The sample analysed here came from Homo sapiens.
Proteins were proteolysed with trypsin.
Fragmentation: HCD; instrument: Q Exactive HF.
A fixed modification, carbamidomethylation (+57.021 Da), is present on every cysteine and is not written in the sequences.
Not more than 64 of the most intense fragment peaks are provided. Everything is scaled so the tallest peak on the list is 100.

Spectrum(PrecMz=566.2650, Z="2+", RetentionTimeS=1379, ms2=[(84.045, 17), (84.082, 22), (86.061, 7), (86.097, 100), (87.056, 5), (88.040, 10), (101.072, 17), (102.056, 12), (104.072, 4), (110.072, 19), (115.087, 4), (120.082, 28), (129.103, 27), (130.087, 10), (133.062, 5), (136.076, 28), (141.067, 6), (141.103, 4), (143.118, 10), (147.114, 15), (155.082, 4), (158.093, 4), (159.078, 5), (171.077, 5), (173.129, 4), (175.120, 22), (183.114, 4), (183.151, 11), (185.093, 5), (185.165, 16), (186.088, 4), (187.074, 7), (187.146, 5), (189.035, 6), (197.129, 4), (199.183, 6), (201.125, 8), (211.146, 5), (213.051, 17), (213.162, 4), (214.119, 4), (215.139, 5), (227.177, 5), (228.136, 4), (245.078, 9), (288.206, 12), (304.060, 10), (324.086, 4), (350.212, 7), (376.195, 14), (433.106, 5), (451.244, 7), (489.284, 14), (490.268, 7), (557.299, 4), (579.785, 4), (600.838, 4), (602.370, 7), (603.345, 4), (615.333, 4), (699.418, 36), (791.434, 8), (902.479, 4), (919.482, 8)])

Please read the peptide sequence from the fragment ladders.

The precursor appears at m/z 566.2650 with charge 2+; its neutral mass is 1130.515 Da.

The y-ion series, read from the C-terminus, with a start of 19.018 (water plus a proton):
y1 175.120: +156.102 = R
y3 376.195: +201.075 = perhaps N + S (order unknown)
y4 489.284: +113.089 = L/I
y5 602.370: +113.086 = L/I
y6 699.418: +97.048 = P
Delta (MH+ - last y): 432.10 = residues left unassigned

Reading the b ions from the N-terminus, with a proton (1.007) as the start:
b1 189.035: +188.028 = C(+57.02) with the terminal +27.99
b2 304.060: +115.025 = D
b3 433.106: +129.046 = E

What the steps support is (fo)-CDEPLL(201.075 Da)R; they leave the rest open. Read L as L or I.

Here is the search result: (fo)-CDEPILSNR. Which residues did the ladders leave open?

SN weighs 201.075, for the gap of 201.075.
Total: 1130.503 Da calculated, 1130.515 Da from the precursor.

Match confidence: 90%
Assigned peaks: {"175.12": "y1", "376.20": "y3", "489.28": "y4", "602.37": "y5", "699.42": "y6", "350.21": "y6^2", "189.04": "b1", "304.06": "b2", "433.11": "b3", "158.09": "y1-NH3", "84.05": "immonium E-H2O", "86.10": "immonium L/I", "87.06": "immonium N", "88.04": "immonium D", "102.06": "immonium E"}